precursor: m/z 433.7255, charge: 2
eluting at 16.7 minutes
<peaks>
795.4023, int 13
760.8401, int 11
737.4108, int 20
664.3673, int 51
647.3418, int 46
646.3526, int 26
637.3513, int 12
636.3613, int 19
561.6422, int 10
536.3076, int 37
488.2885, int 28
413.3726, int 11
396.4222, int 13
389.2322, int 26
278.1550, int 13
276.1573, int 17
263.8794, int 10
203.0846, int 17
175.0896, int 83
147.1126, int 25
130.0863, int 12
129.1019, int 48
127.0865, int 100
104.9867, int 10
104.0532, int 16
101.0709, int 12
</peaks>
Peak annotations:
mz,ion
147.1126,y1 +K
276.1573,y2 +E
389.2322,y3 +I
536.3076,y4 +F
664.3673,y5 +Q
795.4023,y6 +M
203.0846,b2 +AM
129.1019,y1-H2O
130.0863,y1-NH3
646.3526,y5-H2O
647.3418,y5-NH3
175.0896,a2
101.0709,immonium Q
104.0532,immonium M
First choice: AMQFIEK, probability 99%
Chemical formula: C39H63N9O11S
Calculated mass: 865.4368 Da
Explained intensity: 62%
Bonds covered: 6 of 6
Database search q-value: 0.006
Precursor neutral mass: 865.436 Da

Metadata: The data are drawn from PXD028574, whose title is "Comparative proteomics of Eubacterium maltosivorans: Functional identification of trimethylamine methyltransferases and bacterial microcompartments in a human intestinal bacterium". Organism of origin: Eubacterium maltosivorans. Recorded for this sample: material: cells; medium: basal medium with 2.5 g/L peptone and 2.5 g/L yeast extract; treatment: carnitine; dose: 20 mM; time: late exponential phase. Digest: trypsin. Which instrument and fragmentation? Orbitrap Exploris 480 and HCD.